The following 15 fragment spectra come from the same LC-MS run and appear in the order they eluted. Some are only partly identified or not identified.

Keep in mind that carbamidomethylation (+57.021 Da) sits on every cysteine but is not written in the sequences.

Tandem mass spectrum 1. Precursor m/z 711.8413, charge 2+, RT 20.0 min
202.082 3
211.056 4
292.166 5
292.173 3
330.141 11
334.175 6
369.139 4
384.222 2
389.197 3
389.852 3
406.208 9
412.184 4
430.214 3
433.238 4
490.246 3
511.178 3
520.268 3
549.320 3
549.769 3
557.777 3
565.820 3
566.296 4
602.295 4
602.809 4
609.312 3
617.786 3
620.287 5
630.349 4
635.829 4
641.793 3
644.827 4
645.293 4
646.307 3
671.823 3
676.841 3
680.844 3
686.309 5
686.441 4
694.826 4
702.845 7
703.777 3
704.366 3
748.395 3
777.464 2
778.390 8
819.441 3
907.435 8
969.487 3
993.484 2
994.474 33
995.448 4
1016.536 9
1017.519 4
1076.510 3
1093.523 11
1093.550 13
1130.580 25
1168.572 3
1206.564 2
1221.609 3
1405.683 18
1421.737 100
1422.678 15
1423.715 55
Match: NSQVSQ(+0.98)DNTLSTK - 0.98
Theoretical neutral mass: 1421.6634 Da
Bonds covered: 6 of 12
Order not fixed by the main ion series: N1-S2, D7-N8, T9-K13
Fragment ions:
* 202.082 = b2
* 330.141 = b3
* 412.184 = b4-NH3
* 549.320 = y5
* 602.295 = y11-H2O²⁺
* 645.293 = b6
* 646.307 = y12-NH3²⁺
* 702.845 = parent-H2O²⁺
* 778.390 = y7
* 907.435 = y8
* 994.474 = y9
* 1076.510 = y10-NH3
* 1093.550 = y10
* 1221.609 = y11
* 1422.678 = parent

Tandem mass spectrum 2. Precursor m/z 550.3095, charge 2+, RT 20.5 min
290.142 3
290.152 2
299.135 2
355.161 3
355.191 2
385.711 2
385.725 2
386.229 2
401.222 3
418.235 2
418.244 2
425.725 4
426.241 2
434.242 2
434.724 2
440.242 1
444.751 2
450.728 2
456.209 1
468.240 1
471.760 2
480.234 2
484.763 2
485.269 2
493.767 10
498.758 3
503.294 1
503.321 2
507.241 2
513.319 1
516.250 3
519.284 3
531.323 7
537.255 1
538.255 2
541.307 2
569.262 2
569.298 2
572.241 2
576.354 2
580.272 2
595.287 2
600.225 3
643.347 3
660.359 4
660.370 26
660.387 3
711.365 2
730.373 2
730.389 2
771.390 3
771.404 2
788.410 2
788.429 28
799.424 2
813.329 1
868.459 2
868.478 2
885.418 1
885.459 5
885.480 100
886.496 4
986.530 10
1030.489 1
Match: LTPQQ(+0.98)IKDR - 0.99
Theoretical neutral mass: 1098.6033 Da
Bonds covered: 7 of 8
Order not fixed by the main ion series: D8-R9
Fragment ions:
* 290.142 = y2
* 355.161 = int(PQQ(+0.98))
* 385.711 = y6-H2O²⁺
* 401.222 = y3-NH3
* 418.244 = y3
* 434.242 = y7-H2O²⁺
* 434.724 = y7-NH3²⁺
* 440.242 = b4
* 456.209 = int(TPQQ(+0.98))
* 484.763 = y8-H2O²⁺
* 493.767 = y8²⁺
* 513.319 = y4-H2O
* 531.323 = y4
* 541.307 = parent-H2O²⁺
* 569.298 = b5
* 643.347 = y5-NH3
* 660.370 = y5
* 711.365 = int(PQQ(+0.98)IKD)
* 771.404 = y6-NH3
* 788.429 = y6
* 868.459 = y7-NH3
* 885.480 = y7
* 986.530 = y8

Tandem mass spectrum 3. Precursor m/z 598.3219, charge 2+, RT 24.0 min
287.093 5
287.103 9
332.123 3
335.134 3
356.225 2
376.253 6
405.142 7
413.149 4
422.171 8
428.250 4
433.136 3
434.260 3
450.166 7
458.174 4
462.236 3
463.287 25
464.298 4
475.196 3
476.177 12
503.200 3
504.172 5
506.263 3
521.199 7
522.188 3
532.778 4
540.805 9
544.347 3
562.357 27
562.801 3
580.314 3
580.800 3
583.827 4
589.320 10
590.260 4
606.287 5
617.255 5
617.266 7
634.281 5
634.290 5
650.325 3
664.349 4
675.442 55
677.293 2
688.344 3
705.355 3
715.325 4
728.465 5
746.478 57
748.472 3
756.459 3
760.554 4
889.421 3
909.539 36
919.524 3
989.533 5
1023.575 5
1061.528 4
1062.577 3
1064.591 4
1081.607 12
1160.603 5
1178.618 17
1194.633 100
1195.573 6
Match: N(+0.98)GNYALVSTKK - 0.98
Theoretical neutral mass: 1194.6245 Da
Bonds covered: 8 of 10
Order not fixed by the main ion series: T9-K11
Fragment ions:
* 287.103 = b3
* 335.134 = int(GNY)
* 376.253 = y3
* 433.136 = b4-NH3
* 450.166 = b4
* 462.236 = int(NYAL)
* 463.287 = y4
* 504.172 = b5-NH3
* 521.199 = b5
* 540.805 = y10²⁺
* 544.347 = y5-H2O
* 562.357 = y5
* 589.320 = parent-H2O²⁺
* 606.287 = a6
* 617.255 = b6-NH3
* 634.281 = b6
* 675.442 = y6
* 728.465 = y7-H2O
* 746.478 = y7
* 909.539 = y8
* 1023.575 = y9
* 1062.577 = y10-H2O

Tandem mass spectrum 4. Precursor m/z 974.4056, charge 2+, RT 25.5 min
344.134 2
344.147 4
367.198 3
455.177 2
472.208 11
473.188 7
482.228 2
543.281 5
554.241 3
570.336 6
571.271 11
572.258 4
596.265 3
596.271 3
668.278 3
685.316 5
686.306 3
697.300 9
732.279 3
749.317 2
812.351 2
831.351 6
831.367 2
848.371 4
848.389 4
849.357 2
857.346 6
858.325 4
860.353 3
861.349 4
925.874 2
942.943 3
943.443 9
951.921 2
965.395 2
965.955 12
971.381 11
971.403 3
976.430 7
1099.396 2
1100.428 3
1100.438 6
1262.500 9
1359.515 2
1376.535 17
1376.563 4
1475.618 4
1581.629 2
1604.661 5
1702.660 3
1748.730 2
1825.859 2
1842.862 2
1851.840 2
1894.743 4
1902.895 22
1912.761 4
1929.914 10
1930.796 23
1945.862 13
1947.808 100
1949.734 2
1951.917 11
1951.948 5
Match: VEDQ(+0.98)VNYQNCTDNGYK - 0.75 or VEDQVNYQNCTDNGYK via the M+1 peak - 0.20
The extra dalton could be deamidation or an isotope peak.
Fragment ions, taking the likeliest candidate:
* 344.147 = b3
* 367.198 = y3
* 455.177 = b4-H2O
* 473.188 = b4
* 554.241 = b5-H2O
* 572.258 = b5
* 596.265 = y5
* 668.278 = b6-H2O
* 686.306 = b6
* 831.351 = b7-H2O
* 849.357 = b7
* 857.346 = y7
* 860.353 = y14²⁺
* 965.395 = parent-H2O²⁺
* 971.381 = y8
* 1262.500 = y10
* 1359.515 = y11-NH3
* 1376.563 = y11
* 1475.618 = y12
* 1581.629 = b13
* 1604.661 = y13
* 1702.660 = y14-NH3
* 1947.808 = parent

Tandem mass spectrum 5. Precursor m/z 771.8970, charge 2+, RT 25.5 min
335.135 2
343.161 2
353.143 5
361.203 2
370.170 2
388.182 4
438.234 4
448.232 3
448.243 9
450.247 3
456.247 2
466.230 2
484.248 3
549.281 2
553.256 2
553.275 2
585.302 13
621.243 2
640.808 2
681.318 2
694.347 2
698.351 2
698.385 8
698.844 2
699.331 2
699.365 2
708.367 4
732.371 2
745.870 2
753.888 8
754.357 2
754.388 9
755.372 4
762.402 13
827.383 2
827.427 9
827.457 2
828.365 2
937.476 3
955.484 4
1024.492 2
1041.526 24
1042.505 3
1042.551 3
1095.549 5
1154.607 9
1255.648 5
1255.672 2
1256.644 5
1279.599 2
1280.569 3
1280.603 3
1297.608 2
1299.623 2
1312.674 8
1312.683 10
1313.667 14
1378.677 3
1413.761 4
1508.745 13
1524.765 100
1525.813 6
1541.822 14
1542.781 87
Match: QTGTISQQ(+0.98)LHSDVK - 0.99
Theoretical neutral mass: 1541.7686 Da
Bonds covered: 12 of 13
Order not fixed by the main ion series: Q1-T2
Fragment ions:
* 361.203 = y3
* 370.170 = b4-H2O
* 388.182 = b4
* 448.243 = y4
* 484.248 = b5-NH3
* 585.302 = y5
* 698.351 = b7-H2O
* 698.385 = y6
* 698.844 = b13²⁺
* 699.331 = b7-NH3
* 827.383 = b8-H2O
* 827.427 = y7
* 828.365 = b8-NH3
* 937.476 = y8-H2O
* 955.484 = y8
* 1024.492 = y9-H2O
* 1042.505 = y9
* 1095.549 = b10
* 1256.644 = y11
* 1279.599 = b12-H2O
* 1280.569 = b12-NH3
* 1297.608 = b12
* 1313.667 = y12
* 1378.677 = b13-H2O
* 1542.781 = parent

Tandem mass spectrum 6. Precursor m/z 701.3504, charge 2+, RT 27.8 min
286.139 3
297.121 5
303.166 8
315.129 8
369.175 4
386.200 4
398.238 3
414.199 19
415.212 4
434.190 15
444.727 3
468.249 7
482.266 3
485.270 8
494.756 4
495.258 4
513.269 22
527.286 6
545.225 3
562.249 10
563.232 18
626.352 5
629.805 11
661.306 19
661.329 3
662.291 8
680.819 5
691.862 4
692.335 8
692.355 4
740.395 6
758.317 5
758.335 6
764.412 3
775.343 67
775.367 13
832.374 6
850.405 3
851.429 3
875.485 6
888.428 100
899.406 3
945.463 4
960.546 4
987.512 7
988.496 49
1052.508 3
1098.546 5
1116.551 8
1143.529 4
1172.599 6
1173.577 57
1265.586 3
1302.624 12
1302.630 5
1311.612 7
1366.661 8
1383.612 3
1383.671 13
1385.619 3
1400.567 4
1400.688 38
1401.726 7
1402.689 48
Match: VEGQVINVEGN(+0.98)DK - 0.95
Theoretical neutral mass: 1400.6783 Da
Bonds covered: 9 of 12
Order not fixed by the main ion series: G10-K13
Fragment ions:
* 286.139 = b3
* 297.121 = int(EGQ-H2O)
* 315.129 = int(EGQ)
* 398.238 = int(GQVI)
* 414.199 = b4
* 434.190 = y4
* 485.270 = a5
* 494.756 = y9²⁺
* 495.258 = b5-H2O
* 513.269 = b5
* 545.225 = y5-H2O
* 563.232 = y5
* 626.352 = b6
* 740.395 = b7
* 758.335 = y7-H2O
* 988.496 = y9
* 1098.546 = y10-H2O
* 1116.551 = y10
* 1173.577 = y11
* 1302.624 = y12

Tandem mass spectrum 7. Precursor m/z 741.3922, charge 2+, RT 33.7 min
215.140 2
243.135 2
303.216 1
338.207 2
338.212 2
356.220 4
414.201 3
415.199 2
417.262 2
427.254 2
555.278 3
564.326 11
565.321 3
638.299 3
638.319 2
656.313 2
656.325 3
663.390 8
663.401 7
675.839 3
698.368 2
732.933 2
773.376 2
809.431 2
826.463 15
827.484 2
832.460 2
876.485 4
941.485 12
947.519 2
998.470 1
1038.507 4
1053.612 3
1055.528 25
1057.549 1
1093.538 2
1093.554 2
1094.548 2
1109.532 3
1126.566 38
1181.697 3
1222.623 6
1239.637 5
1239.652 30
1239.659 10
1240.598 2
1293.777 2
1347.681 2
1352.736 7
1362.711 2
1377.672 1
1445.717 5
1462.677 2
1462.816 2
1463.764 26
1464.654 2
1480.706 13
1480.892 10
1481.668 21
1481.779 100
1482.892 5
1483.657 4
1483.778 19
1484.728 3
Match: EILANN(+0.98)YVFNRK - 0.99
Theoretical neutral mass: 1480.7674 Da
Bonds covered: 10 of 11
Order not fixed by the main ion series: R11-K12
Fragment ions:
* 215.140 = a2
* 243.135 = b2
* 303.216 = y2
* 338.207 = b3-H2O
* 356.220 = b3
* 414.201 = int(LANN(+0.98))
* 417.262 = y3
* 427.254 = b4
* 555.278 = y9-NH3²⁺
* 564.326 = y4
* 638.319 = b6-H2O
* 656.325 = b6
* 663.390 = y5
* 809.431 = y6-NH3
* 826.463 = y6
* 941.485 = y7
* 1038.507 = y8-NH3
* 1055.528 = y8
* 1109.532 = y9-NH3
* 1126.566 = y9
* 1222.623 = y10-NH3
* 1239.652 = y10
* 1352.736 = y11
* 1481.779 = parent

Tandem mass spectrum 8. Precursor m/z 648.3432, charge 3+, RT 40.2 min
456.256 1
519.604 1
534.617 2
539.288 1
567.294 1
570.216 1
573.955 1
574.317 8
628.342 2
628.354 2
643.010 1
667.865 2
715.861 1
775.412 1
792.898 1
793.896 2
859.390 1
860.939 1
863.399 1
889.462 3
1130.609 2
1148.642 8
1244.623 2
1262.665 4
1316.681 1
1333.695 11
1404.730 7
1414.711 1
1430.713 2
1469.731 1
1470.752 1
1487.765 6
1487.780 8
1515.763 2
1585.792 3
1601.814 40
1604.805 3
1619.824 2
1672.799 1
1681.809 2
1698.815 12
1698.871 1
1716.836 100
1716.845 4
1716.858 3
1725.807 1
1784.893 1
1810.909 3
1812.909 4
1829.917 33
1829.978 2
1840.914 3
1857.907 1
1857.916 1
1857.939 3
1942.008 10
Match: LLDNT(-18.01)AADQLNFSNLRR - 0.75 or LLD(-18.01)NTAADQLNFSNLRR - 0.15
The site of the modification is ambiguous.
Fragment ions, taking the likeliest candidate:
* 539.288 = b5
* 574.317 = y9²⁺
* 628.354 = y5-NH3
* 775.412 = y6-NH3
* 792.898 = y14-NH3²⁺
* 889.462 = y7-NH3
* 1130.609 = y9-NH3
* 1262.665 = y10
* 1316.681 = y11-NH3
* 1333.695 = y11
* 1404.730 = y12
* 1470.752 = y13-NH3
* 1487.765 = y13
* 1601.814 = y14
* 1698.815 = y15-H2O
* 1716.845 = y15
* 1812.909 = y16-NH3
* 1829.917 = y16

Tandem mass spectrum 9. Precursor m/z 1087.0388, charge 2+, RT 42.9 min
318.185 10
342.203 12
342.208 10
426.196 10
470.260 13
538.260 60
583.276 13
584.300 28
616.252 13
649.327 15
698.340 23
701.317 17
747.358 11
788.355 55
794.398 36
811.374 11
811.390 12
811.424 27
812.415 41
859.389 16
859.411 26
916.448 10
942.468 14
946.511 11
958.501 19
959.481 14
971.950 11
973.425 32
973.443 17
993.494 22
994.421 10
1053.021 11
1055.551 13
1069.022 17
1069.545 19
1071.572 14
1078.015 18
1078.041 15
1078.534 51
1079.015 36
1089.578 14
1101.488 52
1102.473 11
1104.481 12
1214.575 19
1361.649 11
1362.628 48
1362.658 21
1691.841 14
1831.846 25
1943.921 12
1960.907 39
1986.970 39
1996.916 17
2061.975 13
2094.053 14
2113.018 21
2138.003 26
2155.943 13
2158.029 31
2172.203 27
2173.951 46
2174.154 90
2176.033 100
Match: IVEAGNN(+0.98)IFIQNASYGYGNK - 0.25 or IVEAGNNIFIQNASYGYGNK via the M+1 peak - 0.15 or IVEAGNNIFIQ(+0.98)NASYGYGNK - 0.15 or none of these - 0.45
Fragment ions, taking the likeliest candidate:
* 342.203 = b3
* 470.260 = b5
* 538.260 = y5
* 584.300 = b6
* 701.317 = y6
* 788.355 = y7
* 794.398 = b8-H2O
* 812.415 = b8
* 859.389 = y8
* 916.448 = y17²⁺
* 942.468 = b9-NH3
* 959.481 = b9
* 971.950 = y18-H2O²⁺
* 973.443 = y9
* 1055.551 = b10-NH3
* 1078.015 = parent-H2O²⁺
* 1078.534 = parent-NH3²⁺
* 1101.488 = y10
* 1214.575 = y11
* 1361.649 = y12
* 1831.846 = y17
* 1960.907 = y18

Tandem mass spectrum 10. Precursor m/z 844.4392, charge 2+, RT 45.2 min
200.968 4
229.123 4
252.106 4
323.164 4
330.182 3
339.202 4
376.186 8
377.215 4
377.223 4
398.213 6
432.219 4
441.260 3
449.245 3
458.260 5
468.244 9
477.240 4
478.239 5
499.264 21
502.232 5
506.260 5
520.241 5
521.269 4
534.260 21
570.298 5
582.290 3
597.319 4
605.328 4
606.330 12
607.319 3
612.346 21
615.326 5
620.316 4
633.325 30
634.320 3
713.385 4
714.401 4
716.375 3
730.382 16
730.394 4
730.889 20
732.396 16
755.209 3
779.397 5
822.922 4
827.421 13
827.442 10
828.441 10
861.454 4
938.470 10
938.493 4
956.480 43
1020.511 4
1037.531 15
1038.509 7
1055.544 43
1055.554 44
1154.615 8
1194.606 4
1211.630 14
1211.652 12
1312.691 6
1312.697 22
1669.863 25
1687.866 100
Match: LDFTGVVQ(+0.98)NTITNHK - 0.98
Theoretical neutral mass: 1686.8577 Da
Bonds covered: 11 of 14
Order not fixed by the main ion series: L1-D2, N13-K15
Fragment ions:
* 376.186 = b3
* 398.213 = y3
* 477.240 = b4
* 499.264 = y4
* 506.260 = a5
* 534.260 = b5
* 597.319 = y11-H2O²⁺
* 605.328 = a6
* 606.330 = y11²⁺
* 612.346 = y5
* 615.326 = b6-H2O
* 633.325 = b6
* 713.385 = y6
* 730.382 = y13²⁺
* 730.889 = y13²⁺ isotope
* 732.396 = b7
* 827.442 = y7
* 828.441 = y7 isotope
* 938.470 = y8-H2O
* 956.480 = y8
* 1037.531 = y9-H2O
* 1038.509 = y9-NH3
* 1055.544 = y9
* 1154.615 = y10
* 1194.606 = y11-NH3
* 1211.630 = y11
* 1312.691 = y12
* 1687.866 = parent

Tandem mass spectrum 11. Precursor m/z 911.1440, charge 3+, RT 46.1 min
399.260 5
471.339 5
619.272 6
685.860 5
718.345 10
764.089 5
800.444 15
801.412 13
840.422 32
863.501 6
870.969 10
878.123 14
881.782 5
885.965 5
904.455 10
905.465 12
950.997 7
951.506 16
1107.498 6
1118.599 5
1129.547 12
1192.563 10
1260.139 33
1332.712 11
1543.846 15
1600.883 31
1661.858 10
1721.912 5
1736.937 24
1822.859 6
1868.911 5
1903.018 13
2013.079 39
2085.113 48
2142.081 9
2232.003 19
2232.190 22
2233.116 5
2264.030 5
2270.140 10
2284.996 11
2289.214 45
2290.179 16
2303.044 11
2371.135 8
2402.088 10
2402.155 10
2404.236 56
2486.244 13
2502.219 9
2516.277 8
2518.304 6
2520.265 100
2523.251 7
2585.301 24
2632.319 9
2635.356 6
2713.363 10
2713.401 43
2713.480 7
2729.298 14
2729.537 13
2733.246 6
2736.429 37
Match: VIDN(+0.98)GFAIYHGPINQ(+0.98)NLKFENVVK - 0.50 or VIDN(+0.98)GFAIYHGPINQN(+0.98)LKFENVVK - 0.25 or VIDN(+0.98)GFAIYHGPIN(+0.98)QNLKFENVVK - 0.20
The site of the modification is ambiguous.
Fragment ions, taking the likeliest candidate:
* 718.345 = b7
* 840.422 = y22³⁺
* 863.501 = y7
* 878.123 = y23³⁺
* 905.465 = parent-NH3³⁺
* 950.997 = y16²⁺
* 1260.139 = y22²⁺
* 1543.846 = y13
* 1600.883 = y14
* 1868.911 = b17
* 2085.113 = y18
* 2232.190 = y19
* 2289.214 = y20
* 2404.236 = y21
* 2486.244 = b22
* 2502.219 = y22-NH3
* 2585.301 = b23
* 2632.319 = y23

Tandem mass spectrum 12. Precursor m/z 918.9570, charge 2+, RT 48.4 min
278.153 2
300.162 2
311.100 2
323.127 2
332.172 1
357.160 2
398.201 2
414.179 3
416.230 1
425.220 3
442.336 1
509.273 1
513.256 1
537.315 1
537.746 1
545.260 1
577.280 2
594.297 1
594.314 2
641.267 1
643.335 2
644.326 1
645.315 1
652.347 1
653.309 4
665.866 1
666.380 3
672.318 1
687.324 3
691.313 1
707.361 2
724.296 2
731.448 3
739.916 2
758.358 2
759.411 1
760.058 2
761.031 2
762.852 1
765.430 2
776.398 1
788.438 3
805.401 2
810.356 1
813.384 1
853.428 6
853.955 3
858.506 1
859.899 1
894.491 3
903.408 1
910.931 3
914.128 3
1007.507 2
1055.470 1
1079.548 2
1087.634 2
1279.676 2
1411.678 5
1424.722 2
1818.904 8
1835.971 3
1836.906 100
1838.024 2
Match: MPQGGSLSANQ(+0.98)INLFMK - 0.60 or MPQGGSLSAN(+0.98)QINLFMK - 0.30
The site of the modification is ambiguous.
Fragment ions, taking the likeliest candidate:
* 278.153 = y2
* 357.160 = b3
* 414.179 = b4
* 425.220 = y3
* 652.347 = y5
* 653.309 = b7-H2O
* 758.358 = b8
* 765.430 = y6
* 853.428 = y16²⁺
* 1079.548 = y9
* 1279.676 = y11
* 1836.906 = parent

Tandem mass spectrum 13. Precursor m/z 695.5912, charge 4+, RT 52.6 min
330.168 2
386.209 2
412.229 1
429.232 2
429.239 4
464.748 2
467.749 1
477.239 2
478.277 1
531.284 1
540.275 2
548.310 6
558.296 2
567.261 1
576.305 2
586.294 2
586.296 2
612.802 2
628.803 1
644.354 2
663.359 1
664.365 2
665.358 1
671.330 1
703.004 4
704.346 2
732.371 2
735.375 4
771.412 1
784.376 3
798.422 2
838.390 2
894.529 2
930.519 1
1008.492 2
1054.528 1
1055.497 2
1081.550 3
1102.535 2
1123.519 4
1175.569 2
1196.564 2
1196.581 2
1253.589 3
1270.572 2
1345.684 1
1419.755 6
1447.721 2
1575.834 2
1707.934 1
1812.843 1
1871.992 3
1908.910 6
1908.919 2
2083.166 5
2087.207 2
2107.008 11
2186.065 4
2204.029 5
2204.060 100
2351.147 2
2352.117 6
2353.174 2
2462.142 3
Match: VSLEFPPTPIHQYFN(+0.98)GIDHFYTR - 0.90
Theoretical neutral mass: 2778.3442 Da
Bonds covered: 9 of 22
Order not fixed by the main ion series: V1-E4, P7-T8, P9-Y13, G16-I17, D18-H19, F20-R23
Fragment ions:
* 330.168 = int(SLE)
* 429.232 = b4
* 477.239 = int(SLEF)
* 548.310 = a5
* 558.296 = b5-H2O
* 576.305 = b5
* 586.296 = y4
* 665.358 = b12-NH3²⁺
* 703.004 = y17³⁺
* 784.376 = y19³⁺
* 838.390 = y6
* 1008.492 = y8
* 1102.535 = y18²⁺
* 1123.519 = y9
* 1270.572 = y10
* 1908.910 = y15
* 2107.008 = y17
* 2186.065 = y18-H2O
* 2204.060 = y18
* 2351.147 = y19
* 2462.142 = y20-H2O

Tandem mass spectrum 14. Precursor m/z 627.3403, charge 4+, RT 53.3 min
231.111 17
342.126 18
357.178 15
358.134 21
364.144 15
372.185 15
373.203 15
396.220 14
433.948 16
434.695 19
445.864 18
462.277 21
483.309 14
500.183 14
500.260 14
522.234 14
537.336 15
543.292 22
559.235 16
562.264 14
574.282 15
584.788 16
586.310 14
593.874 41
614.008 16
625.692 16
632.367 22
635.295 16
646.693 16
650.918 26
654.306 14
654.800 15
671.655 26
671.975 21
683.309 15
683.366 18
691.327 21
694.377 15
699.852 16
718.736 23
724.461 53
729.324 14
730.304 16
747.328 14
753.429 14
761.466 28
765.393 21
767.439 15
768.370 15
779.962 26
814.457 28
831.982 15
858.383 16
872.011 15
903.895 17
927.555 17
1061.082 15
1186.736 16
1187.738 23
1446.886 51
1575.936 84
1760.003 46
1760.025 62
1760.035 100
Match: EFLQ(+0.98)NNPSEFILLSIKKEDLK - 0.40 or EFLQNN(+0.98)PSEFILLSIKKEDLK - 0.25 or EFLQN(+0.98)NPSEFILLSIKKEDLK - 0.25
The site of the modification is ambiguous.
Fragment ions, taking the likeliest candidate:
* 357.178 = int(LQ(+0.98)N)
* 358.134 = int(Q(+0.98)NN)
* 372.185 = b3-H2O
* 433.948 = y11³⁺
* 537.336 = y9²⁺
* 593.874 = y10²⁺
* 632.367 = y5
* 729.324 = b6-H2O
* 730.304 = b6-NH3
* 747.328 = b6
* 779.962 = y13-NH3²⁺
* 831.982 = y14²⁺
* 872.011 = y15-NH3²⁺
* 1186.736 = y10
* 1187.738 = y10 isotope
* 1446.886 = y12
* 1575.936 = y13
* 1760.025 = y15

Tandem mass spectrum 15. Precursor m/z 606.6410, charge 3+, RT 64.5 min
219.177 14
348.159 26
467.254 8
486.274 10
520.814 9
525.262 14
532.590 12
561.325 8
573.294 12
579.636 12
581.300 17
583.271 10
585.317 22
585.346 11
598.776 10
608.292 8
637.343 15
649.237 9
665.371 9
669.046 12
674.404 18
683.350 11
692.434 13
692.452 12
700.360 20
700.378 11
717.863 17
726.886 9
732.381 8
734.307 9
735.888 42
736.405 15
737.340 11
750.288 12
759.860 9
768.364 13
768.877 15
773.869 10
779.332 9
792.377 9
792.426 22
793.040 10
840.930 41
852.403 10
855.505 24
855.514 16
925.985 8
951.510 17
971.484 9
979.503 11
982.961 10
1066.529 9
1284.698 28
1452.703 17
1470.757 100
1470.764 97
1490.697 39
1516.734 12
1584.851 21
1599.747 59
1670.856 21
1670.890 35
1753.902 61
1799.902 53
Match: not identified

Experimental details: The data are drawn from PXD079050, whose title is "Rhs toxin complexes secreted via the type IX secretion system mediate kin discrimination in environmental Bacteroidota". This sample is of Chryseobacterium nematophagum origin. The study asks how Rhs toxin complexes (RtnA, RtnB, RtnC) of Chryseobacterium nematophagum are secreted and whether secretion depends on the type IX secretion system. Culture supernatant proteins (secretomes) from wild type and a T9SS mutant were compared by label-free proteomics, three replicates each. Sample details: material: culture supernatant (secreted proteins); genotype: wild type; time: overnight culture; extract: TCA precipitation. Digested with trypsin. Mass spectrometer used: timsTOF HT.